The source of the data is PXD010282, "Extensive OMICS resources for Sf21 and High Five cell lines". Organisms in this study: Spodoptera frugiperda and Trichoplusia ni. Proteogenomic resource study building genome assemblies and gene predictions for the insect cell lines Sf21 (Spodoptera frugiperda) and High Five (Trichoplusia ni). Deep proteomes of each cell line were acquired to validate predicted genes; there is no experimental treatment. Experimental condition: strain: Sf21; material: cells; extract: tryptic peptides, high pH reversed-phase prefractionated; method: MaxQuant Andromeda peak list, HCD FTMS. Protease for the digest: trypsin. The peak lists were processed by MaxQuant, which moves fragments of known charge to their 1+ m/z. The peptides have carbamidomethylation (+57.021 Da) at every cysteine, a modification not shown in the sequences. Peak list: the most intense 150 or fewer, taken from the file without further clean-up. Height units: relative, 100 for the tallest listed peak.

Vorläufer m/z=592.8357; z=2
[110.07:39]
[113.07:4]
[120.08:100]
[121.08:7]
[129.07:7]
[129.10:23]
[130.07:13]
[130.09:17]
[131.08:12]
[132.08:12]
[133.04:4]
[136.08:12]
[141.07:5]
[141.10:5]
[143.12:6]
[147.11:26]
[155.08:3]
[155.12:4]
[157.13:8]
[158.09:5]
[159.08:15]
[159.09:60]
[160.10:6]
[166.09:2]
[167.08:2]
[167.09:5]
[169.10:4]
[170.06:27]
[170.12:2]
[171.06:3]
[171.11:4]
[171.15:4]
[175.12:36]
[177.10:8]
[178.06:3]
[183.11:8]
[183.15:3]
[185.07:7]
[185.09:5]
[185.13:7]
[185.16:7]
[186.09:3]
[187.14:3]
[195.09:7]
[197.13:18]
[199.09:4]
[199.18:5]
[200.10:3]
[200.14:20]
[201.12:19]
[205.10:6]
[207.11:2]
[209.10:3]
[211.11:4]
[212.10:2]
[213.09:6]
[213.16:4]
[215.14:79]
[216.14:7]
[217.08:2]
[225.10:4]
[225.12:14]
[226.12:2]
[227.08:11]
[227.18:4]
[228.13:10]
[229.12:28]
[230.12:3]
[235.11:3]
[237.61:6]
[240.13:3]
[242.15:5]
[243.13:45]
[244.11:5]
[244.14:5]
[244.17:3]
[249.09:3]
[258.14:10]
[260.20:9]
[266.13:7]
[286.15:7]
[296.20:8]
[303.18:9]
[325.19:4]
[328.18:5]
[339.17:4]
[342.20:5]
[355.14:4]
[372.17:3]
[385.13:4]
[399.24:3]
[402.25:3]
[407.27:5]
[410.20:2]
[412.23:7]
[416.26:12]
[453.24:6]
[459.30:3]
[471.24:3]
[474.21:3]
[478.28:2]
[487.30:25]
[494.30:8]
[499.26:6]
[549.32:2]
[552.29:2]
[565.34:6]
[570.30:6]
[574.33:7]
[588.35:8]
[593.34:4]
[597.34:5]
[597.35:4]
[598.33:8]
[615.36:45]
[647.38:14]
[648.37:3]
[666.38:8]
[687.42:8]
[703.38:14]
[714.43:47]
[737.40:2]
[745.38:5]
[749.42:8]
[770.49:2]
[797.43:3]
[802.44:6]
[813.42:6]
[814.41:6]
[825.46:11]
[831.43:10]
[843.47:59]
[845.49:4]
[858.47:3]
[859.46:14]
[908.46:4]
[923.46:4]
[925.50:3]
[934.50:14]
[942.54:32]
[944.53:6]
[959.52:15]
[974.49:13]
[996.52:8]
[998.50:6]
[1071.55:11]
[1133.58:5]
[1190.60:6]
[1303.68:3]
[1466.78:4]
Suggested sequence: ELVEVQALQR
P(correct): 99%
Not ruled out: none close
Modifications: none | Error: +0.6 ppm | Matched intensity: 31% | Order not fixed by the main ion series: E1-L2
Matched peaks: 158.09 is y(1)-NH3+; 175.12 is y(1)+; 215.14 is a(2)+; 216.14 is a(2)+ isotope; 225.12 is b(2)-H2O+; 243.13 is b(2)+; 244.14 is b(2)+ isotope; 286.15 is y(2)-NH3+; 303.18 is y(2)+; 342.20 is b(3)+; 399.24 is y(3)-NH3+; 416.26 is y(3)+; 453.24 is b(4)-H2O+; 471.24 is b(4)+; 487.30 is y(4)+; 598.33 is y(5)-NH3+; 615.36 is y(5)+; 714.43 is y(6)+; 825.46 is y(7)-H2O+; 843.47 is y(7)+; 942.54 is y(8)+